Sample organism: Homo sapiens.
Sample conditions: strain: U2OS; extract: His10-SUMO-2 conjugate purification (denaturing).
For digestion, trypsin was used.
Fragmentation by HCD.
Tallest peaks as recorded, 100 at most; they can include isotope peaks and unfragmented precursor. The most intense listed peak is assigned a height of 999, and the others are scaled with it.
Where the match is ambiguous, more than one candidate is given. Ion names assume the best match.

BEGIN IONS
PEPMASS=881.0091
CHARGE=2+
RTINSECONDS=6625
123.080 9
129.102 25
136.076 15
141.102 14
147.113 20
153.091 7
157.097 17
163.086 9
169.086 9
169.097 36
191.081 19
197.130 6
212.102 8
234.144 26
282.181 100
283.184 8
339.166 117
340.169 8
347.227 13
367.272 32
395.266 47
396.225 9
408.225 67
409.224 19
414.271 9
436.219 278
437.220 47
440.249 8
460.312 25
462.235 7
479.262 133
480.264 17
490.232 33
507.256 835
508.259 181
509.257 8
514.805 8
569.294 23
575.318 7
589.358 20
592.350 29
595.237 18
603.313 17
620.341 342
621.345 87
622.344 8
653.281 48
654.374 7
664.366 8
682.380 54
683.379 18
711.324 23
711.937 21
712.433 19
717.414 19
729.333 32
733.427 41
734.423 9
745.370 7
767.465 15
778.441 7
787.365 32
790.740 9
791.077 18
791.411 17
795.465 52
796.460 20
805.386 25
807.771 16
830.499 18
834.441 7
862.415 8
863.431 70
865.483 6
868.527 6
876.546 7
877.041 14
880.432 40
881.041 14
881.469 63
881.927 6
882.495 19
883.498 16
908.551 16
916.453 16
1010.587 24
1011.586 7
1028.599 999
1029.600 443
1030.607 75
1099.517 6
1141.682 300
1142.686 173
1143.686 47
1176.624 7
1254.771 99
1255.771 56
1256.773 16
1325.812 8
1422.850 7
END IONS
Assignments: 147.113 (y1 +K), 234.144 (y2 +S), 347.227 (y3 +L), 460.312 (y4 +L), 589.358 (y5 +E), 717.414 (y6 +Q), 830.499 (y7 +L), 1028.599 (y9 +PT), 514.805 (y9++), 1141.682 (y10 +I), 1254.771 (y11 +L), 1325.812 (y12 +A), 1422.850 (y13 +P), 711.937 (y13++), 339.166 (b3 +(-17.03)-QLN), 436.219 (b4 +P), 507.256 (b5 +A), 620.341 (b6 +L), 733.427 (b7 +I), 129.102 (y1-H2O), 1010.587 (y9-H2O), 490.232 (b5-NH3), 603.313 (b6-NH3), 197.130 (a2), 408.225 (a4), 479.262 (a5), 141.102 (internal-PA-CO), 169.097 (internal-PA), 212.102 (internal-NP), 282.181 (internal-PAL), 395.266 (internal-PALI), 396.225 (internal-LNPA), 440.249 (internal-PTLQ), 569.294 (internal-PTLQE), 682.380 (internal-PTLQEL), 283.184 (internal-PAL isotope), 340.169 (b3 isotope), 409.224 (a4 isotope), 437.220 (b4 isotope), 480.264 (a5 isotope), 508.259 (b5 isotope), 509.257 (b5 2nd isotope), 621.345 (b6 isotope), 622.344 (b6 2nd isotope), 683.379 (internal-PTLQEL isotope), 712.433 (y13++ isotope), 1011.586 (y9-H2O isotope), 1029.600 (y9 isotope), 1030.607 (y9 2nd isotope), 1142.686 (y10 isotope), 1143.686 (y10 2nd isotope), 1255.771 (y11 isotope), 1256.773 (y11 2nd isotope)
ID: (-17.03)-QLNPALIPTLQELLSK
Est. probability: 99%
Close rivals: none in contention
Mods: cyclisation to pyroglutamate on the N-terminus | Calculated monoisotopic mass: 1760.0084 Da | Error: -2.7 ppm | Share of listed intensity explained: 86% | Taxon: Homo sapiens | Order not shown by the fragments: Q1-N3, P8-T9